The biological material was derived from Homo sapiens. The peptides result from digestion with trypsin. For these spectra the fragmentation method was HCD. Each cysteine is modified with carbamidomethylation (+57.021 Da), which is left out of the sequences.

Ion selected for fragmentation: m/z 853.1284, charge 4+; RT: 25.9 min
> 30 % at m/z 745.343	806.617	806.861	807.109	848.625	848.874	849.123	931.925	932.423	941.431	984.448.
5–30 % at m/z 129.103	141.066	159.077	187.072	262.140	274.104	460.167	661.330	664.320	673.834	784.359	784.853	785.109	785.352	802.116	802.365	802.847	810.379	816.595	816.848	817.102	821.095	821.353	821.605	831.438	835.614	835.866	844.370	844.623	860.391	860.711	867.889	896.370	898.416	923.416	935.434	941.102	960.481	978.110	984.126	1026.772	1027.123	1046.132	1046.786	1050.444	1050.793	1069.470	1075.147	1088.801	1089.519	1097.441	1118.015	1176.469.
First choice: ADSGEEENTKN[Deamidated]GGEKGADSGEEKEEGINREDK, 80%; else ADSGEEEN[Deamidated]TKNGGEKGADSGEEKEEGINREDK, 15%
Positional isomers that this scan does not fully resolve.
Observed mass: 3408.484 Da
Assigned peaks (first sequence):
- y1-18, 129.103
- a2, 159.077
- b2, 187.072
- y2, 262.140
- b3, 274.104
- b5, 460.167
- y5, 661.330
- y18^3+, 664.320
- y11^2+, 673.834
- y21^3+, 745.343
- y29^4+, 784.853
- y29^4+ isotope, 785.109
- b16^2+, 802.847
- y14^2+, 810.379
- y7, 831.438
- precursor-18^4+, 848.625
- precursor-17^4+, 848.874
- precursor-17^4+ isotope, 849.123
- y15^2+, 867.889
- y17-17^2+, 923.416
- y17^2+, 931.925
- y17^2+ isotope, 932.423
- y26^3+, 941.102
- y8, 960.481
- y27^3+, 984.126
- y28^3+, 1027.123
- y29^3+, 1046.132
- y30^3+, 1075.147
- y9, 1089.519
- b11, 1176.469